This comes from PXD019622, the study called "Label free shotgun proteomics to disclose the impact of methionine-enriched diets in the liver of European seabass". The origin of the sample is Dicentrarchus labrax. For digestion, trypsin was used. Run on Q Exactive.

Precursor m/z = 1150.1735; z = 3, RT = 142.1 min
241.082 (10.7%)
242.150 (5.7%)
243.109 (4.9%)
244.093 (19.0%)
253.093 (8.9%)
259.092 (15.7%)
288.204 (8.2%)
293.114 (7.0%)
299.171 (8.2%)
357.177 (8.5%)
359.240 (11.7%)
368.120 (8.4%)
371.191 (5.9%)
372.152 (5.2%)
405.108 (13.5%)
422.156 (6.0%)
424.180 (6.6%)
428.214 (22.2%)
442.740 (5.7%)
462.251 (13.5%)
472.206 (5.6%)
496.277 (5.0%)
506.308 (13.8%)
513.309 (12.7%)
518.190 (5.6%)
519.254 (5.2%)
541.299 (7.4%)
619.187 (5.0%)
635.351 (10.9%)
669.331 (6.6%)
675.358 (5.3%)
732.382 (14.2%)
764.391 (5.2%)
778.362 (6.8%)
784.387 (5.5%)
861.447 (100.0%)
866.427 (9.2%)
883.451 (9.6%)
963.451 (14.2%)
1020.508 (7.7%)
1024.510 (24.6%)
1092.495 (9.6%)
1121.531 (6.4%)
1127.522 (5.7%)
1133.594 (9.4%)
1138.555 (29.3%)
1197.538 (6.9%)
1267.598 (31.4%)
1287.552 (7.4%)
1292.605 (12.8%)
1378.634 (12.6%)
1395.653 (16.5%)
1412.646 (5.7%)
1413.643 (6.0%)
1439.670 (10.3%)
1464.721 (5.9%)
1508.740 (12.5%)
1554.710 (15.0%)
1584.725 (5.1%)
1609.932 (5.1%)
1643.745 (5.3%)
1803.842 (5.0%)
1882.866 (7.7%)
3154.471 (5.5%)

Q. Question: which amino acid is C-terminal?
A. It is arginine (R).

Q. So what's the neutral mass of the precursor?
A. 3447.499 Da, i.e. (m/z − 1.00728) × 3.

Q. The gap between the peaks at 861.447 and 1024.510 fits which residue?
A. The interval measures 163.063 and matches tyrosine (Y), residue mass 163.063.

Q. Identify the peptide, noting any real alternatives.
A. {"ALNEIDAGVC[Carbamidomethyl]EDMTYEEIQENYPEEFALR": "high"}

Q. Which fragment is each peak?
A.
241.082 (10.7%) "int EE-H2O"
242.150 (5.7%) "int IQ"
243.109 (4.9%) "?"
244.093 (19.0%) "int NE"
253.093 (8.9%) "?"
259.092 (15.7%) "int EE"
288.204 (8.2%) "y2"
293.114 (7.0%) "int YE"
299.171 (8.2%) "b3"
357.177 (8.5%) "int LNE"
359.240 (11.7%) "y3"
368.120 (8.4%) "?"
371.191 (5.9%) "int EIQ"
372.152 (5.2%) "int QEN"
405.108 (13.5%) "int C[Carbamidomethyl]ED"
422.156 (6.0%) "int YEE"
424.180 (6.6%) "?"
428.214 (22.2%) "b4"
442.740 (5.7%) "?"
462.251 (13.5%) "?"
472.206 (5.6%) "int NEID"
496.277 (5.0%) "?"
506.308 (13.8%) "y4"
513.309 (12.7%) "?"
518.190 (5.6%) "?"
519.254 (5.2%) "?"
541.299 (7.4%) "b5"
619.187 (5.0%) "?"
635.351 (10.9%) "y5"
669.331 (6.6%) "?"
675.358 (5.3%) "?"
732.382 (14.2%) "?"
764.391 (5.2%) "y6"
778.362 (6.8%) "?"
784.387 (5.5%) "b8"
861.447 (100.0%) "y7"
866.427 (9.2%) "b9-NH3"
883.451 (9.6%) "b9"
963.451 (14.2%) "?"
1020.508 (7.7%) "?"
1024.510 (24.6%) "y8"
1092.495 (9.6%) "?"
1121.531 (6.4%) "y9-NH3"
1127.522 (5.7%) "?"
1133.594 (9.4%) "?"
1138.555 (29.3%) "y9"
1197.538 (6.9%) "?"
1267.598 (31.4%) "y10"
1287.552 (7.4%) "b12"
1292.605 (12.8%) "?"
1378.634 (12.6%) "y11-NH3"
1395.653 (16.5%) "y11"
1412.646 (5.7%) "?"
1413.643 (6.0%) "?"
1439.670 (10.3%) "?"
1464.721 (5.9%) "?"
1508.740 (12.5%) "y12"
1554.710 (15.0%) "?"
1584.725 (5.1%) "?"
1609.932 (5.1%) "?"
1643.745 (5.3%) "?"
1803.842 (5.0%) "?"
1882.866 (7.7%) "?"
3154.471 (5.5%) "?"

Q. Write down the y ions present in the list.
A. y2, y3, y4, y5, y6, y7, y8, y9, y10, y11 and y12.

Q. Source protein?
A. 6-phosphofructo-2-kinase domain-containing protein (LOC127377953, A0A8C4HCW4), residues 328 to 356.